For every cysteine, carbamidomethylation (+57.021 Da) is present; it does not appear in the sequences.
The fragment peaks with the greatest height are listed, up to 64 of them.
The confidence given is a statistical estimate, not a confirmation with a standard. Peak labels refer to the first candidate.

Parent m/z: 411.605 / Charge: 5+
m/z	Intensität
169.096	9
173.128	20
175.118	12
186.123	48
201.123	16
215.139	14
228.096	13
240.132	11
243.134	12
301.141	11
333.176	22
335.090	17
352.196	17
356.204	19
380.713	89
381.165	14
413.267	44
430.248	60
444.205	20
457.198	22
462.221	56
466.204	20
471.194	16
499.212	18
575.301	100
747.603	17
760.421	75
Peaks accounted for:
333.18,y3
462.22,y4
575.30,y5
760.42,y7
380.71,y7^2+
430.25,y8^2+
444.21,y4-18
228.10,b3-64
173.13,internal TV-28
186.12,internal GK
201.12,internal TV
215.14,internal LE-28
243.13,internal LE
Candidates:
- M(+15.99)SGGDHLHSGTVVGKLEGEK	fairly confident, 90%
Modified residues: oxidation on M1 | Formula: C85H140N26O31S | Calculated mass: 2052.9899 Da | Matched intensity: 69% | Cleavages seen: 5 of 19 | Order taken from the database: M1-V12, G14-K15, G18-K20

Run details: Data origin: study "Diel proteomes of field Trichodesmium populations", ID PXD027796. The sample: organism: Trichodesmium; material: colonies of mixed morphology; setting: open ocean surface, subtropical Atlantic; extract: SDS protein extract, tryptic digest. Digestion was done with trypsin. The data come from Q Exactive HF.